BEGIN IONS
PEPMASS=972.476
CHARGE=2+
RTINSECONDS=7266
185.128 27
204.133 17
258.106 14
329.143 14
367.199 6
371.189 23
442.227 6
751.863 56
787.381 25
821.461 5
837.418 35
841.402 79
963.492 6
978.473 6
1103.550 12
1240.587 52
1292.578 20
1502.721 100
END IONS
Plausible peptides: {"LAADAPLNEAHPETFYGK": "90%"}
PTMs: none
Monoisotopic mass: 1942.9425 Da
Share of listed intensity explained: 81%
Species: Pseudomonas putida
Stretches of unproven order: L1-A2, A3-D4, P6-L7, N8-A10, P12-F15, G17-K18
Identified fragments: 185.128 (b2) | 204.133 (y2) | 258.106 (internal AAD) | 329.143 (internal AADA) | 367.199 (y3) | 371.189 (b4) | 442.227 (b5) | 751.863 (y13 2+) | 787.381 (y14 2+) | 841.402 (y7) | 978.473 (y8) | 1103.550 (b11) | 1292.578 (y11) | 1502.721 (y13)

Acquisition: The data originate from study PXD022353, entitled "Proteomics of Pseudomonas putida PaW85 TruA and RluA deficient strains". The analysed material came from Pseudomonas putida KT2440. Sample conditions: strain: PaW85 (KT2440 isogenic); material: whole cells; genotype: wild type; medium: M9 glucose + casamino acids; time: mid-log phase. The peptides result from digestion with trypsin. The instrument used was LTQ Orbitrap XL.